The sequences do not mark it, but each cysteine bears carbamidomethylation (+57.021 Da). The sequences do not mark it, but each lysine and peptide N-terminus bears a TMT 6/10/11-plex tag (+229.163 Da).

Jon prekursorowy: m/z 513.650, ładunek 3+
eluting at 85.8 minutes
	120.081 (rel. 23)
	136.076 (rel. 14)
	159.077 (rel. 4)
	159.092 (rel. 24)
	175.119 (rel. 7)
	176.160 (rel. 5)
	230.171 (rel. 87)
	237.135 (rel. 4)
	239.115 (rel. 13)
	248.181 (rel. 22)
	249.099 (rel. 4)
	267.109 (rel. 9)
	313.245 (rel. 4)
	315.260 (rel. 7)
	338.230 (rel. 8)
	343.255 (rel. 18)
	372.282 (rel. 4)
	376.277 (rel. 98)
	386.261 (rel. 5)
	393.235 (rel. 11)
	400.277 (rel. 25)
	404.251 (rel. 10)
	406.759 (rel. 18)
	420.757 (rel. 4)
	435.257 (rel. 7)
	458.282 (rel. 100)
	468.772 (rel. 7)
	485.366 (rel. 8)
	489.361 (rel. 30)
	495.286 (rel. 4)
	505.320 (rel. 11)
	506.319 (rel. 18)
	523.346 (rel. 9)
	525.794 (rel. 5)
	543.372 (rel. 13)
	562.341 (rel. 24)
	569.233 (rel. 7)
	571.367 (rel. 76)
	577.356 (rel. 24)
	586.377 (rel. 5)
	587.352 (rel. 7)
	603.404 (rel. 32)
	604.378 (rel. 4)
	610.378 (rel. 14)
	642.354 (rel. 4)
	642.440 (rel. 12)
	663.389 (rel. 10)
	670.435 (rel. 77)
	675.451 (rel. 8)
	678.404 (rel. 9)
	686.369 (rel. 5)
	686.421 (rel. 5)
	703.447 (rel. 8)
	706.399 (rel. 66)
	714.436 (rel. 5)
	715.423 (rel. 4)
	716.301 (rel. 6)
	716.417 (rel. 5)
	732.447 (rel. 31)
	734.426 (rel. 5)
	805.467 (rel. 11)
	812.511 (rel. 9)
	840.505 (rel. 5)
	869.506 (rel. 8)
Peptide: LDIVHENLK
Certainty: 0.99
Next best: none
Modifications: only the fixed ones
Matched intensity: 59%
Species: Mus musculus
Neutral mass: 1537.928 Da
Matched peaks: 458.282 b2; 376.277 y1; 230.171 tag ion; 670.435 b4; 571.367 b3; 603.404 y3; 732.447 y4; 489.361 y2; 343.255 b1; 543.372 a3; 239.115 internal HE-CO; 642.440 a4; 404.251 b5^2+; 267.109 internal HE; 869.506 y5; 435.257 y5^2+; 315.260 a1; 468.772 b6^2+; 714.436 y4-H2O; 525.794 b7^2+; 586.377 y3-NH3; 249.099 internal HE-H2O; 715.423 y4-NH3; 237.135 internal VH
Likely co-fragmented peptide: YLAEVATGEK, charge 3, m/z 513.63; its peaks: 505.320 y2; 506.319 b2; 562.341 y3; 577.356 b3; 663.389 y4; 706.399 b4; 734.426 y5; 805.467 b5

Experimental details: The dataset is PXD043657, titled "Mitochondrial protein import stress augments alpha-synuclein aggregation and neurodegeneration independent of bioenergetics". The origin of the sample is Mus musculus. Enzyme used for proteolysis: trypsin. MS instrument: Orbitrap Fusion Lumos.